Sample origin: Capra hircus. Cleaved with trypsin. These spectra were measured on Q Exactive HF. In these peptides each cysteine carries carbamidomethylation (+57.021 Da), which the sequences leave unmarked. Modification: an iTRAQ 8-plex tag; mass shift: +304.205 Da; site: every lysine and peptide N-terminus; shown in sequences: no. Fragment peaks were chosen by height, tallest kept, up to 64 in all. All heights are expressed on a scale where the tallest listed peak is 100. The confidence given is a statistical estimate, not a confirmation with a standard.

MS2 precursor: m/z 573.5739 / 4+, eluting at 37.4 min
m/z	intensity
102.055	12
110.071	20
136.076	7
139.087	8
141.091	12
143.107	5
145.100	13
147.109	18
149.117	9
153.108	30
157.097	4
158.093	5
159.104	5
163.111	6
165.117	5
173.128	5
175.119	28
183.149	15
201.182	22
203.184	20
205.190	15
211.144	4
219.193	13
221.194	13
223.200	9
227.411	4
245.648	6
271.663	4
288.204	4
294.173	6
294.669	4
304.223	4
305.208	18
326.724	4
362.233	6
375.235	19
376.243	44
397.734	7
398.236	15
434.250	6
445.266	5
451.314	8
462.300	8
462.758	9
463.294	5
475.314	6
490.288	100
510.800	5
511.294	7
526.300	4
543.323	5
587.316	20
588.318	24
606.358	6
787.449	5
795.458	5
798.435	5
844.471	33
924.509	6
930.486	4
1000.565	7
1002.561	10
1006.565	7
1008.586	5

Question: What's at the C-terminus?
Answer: It is arginine (R).

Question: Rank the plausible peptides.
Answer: ANPLEENSLKPDSLR (prob. 0.99)

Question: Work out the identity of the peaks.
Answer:
mz,ion
102.055,immonium E
158.093,y1-NH3
175.119,y1
288.204,y2
375.235,y3
376.243,b1
445.266,y9^3+
462.300,a2
490.288,b2
587.316,y5
844.471,b10-NH3^2+
1002.561,b13^2+